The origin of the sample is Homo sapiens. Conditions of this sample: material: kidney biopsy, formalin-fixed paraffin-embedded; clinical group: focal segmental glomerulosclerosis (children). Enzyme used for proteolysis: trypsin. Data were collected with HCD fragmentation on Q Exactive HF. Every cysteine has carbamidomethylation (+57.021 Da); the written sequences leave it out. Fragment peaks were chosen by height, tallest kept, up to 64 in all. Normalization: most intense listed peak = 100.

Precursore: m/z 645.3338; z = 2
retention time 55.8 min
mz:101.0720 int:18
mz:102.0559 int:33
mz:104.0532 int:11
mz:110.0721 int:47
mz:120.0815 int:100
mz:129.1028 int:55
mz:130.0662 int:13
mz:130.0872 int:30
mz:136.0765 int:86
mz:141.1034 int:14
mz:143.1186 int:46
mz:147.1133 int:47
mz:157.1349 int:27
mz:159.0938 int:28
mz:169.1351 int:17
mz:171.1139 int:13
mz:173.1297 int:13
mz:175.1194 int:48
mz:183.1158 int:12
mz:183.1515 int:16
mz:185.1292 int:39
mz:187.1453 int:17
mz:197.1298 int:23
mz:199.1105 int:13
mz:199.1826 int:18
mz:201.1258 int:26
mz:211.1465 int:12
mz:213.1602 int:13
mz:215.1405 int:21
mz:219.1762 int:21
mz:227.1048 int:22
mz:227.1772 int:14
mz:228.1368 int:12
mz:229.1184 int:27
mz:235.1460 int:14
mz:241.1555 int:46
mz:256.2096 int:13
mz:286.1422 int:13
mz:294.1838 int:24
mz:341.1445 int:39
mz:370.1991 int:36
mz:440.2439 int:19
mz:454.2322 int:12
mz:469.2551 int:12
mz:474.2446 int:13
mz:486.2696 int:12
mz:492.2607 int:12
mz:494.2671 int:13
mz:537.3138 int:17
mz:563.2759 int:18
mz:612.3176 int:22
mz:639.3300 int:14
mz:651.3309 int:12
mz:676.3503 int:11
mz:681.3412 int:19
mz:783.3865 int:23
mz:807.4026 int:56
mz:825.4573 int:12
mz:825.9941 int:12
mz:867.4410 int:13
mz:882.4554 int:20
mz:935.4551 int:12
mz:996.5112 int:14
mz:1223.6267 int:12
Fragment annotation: y1 147.1133; y2 294.1838; y5 651.3309; y7 935.4551; b2 241.1555; b4 492.2607; b5 639.3300; b7 867.4410; y1-H2O 129.1028; y1-NH3 130.0872; b4-H2O 474.2446; b9-H2O++ 563.2759; a2 213.1602; imm(E) 102.0559; imm(H) 110.0721; imm(F) 120.0815
Leading candidate: (fo)-LVNHFVEEFK
Assignment confidence: favoured
Not ruled out: none